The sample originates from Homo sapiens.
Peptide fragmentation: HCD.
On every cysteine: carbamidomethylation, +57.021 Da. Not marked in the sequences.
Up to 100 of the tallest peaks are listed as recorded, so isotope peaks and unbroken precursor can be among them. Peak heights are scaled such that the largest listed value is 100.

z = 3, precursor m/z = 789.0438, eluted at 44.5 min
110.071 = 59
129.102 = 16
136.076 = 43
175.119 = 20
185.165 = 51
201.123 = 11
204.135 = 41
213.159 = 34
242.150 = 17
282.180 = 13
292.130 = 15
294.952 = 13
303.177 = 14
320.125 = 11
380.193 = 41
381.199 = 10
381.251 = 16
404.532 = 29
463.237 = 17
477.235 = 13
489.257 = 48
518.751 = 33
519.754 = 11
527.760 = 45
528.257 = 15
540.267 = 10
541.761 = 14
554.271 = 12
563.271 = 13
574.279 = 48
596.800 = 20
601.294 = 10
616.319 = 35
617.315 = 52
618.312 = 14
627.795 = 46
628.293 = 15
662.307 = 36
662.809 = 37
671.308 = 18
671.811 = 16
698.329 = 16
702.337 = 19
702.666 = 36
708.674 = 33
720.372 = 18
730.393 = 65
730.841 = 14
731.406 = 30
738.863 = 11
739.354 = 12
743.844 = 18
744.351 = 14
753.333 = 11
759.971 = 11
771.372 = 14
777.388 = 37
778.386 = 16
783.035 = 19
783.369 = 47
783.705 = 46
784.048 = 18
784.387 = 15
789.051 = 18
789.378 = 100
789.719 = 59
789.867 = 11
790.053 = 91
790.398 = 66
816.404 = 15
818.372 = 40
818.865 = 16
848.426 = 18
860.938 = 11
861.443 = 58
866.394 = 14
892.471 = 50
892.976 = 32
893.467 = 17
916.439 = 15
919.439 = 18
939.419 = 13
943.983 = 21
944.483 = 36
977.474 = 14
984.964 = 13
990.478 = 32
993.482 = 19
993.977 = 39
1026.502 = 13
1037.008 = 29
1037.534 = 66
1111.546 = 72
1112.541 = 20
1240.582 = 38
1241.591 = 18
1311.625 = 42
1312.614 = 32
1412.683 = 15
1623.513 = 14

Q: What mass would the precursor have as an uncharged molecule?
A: Subtract 1.00728 from the m/z and multiply the result by 3: 2364.110 Da.

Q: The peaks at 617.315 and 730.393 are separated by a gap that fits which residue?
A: With a residue mass of 113.084, leucine or isoleucine (L/I) matches the gap of 113.078.

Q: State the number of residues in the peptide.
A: The peptide is 19 residues long.

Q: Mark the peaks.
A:
- y8+, 1111.55
- y5+, 730.39
- imm H, 110.07
- y6+, 861.44
- y4+, 617.32
- y3+, 489.26
- prec-NH3+++, 783.37
- prec-NH3+++ 13C, 783.71
- b11++, 627.80
- b9++, 527.76
- imm Y, 136.08
- y10+, 1311.63
- b3+, 380.19
- b14++, 818.37
- y16++ 13C, 993.98
- y9+, 1240.58
- b12-H2O++ 13C, 662.81
- b12-H2O++, 662.31
- b5+, 616.32
- b9-H2O++, 518.75
- y1+, 175.12
- y8+ 13C, 1112.54
- y16++, 993.48
- prec-H2O+++, 783.04
- b13-H2O++, 743.84
- y9+ 13C, 1241.59
- b12++, 671.31
- internal LQ, 242.15
- b12++ 13C, 671.81
- y11-NH3++, 698.33
- y15-NH3++, 916.44
- y11+, 1412.68
- b7+, 816.40
- b11++ 13C, 628.29
- b9++ 13C, 528.26
- y14-H2O++, 866.39
- y2+, 303.18
- b13-H2O++ 13C, 744.35
- b8++, 477.24
- y16-NH3++, 984.96
- b10++, 563.27
- b10-H2O++, 554.27
- b3+ 13C, 381.20

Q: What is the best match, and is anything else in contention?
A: LEHHVAEHTAESYMLQWQR, 0.99